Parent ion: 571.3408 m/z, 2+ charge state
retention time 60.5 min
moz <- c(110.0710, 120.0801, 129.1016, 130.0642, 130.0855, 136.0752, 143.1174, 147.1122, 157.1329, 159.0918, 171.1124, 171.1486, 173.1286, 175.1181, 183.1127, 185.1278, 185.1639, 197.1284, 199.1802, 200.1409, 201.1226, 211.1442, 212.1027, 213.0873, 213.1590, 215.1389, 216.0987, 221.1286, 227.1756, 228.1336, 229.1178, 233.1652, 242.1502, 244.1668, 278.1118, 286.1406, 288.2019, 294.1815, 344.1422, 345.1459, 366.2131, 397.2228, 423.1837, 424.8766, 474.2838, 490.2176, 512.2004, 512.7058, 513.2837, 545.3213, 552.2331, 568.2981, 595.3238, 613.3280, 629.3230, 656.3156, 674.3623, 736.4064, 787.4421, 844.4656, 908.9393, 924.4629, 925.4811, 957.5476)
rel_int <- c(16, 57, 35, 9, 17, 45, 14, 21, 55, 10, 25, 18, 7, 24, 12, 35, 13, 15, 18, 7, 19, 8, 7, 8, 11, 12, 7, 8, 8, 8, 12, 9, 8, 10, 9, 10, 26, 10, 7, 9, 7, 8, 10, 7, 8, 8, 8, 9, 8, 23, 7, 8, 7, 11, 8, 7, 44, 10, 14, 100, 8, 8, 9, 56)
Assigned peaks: 157.1329 a2 | 159.0918 imm. W | 175.1181 y1 | 185.1278 b2 | 474.2838 y3 | 545.3213 y4 | 674.3623 y5 | 787.4421 y6 | 844.4656 y7 | 957.5476 y8
Best hit: ALLGLEAIWR
Match confidence: very strong
Mods: none; Formula: C54H88N14O13; Precursor mass error: +1.3 ppm; Intensity explained: 35%; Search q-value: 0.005; Neutral mass: 1140.667 Da

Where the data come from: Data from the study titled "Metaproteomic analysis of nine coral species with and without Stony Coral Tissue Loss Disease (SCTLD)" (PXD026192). Recorded for this sample: organism: Dichocoenia stokesii; material: coral nubbin (tissue with skeleton). Protease used: trypsin. Acquisition was done on Orbitrap Fusion Lumos.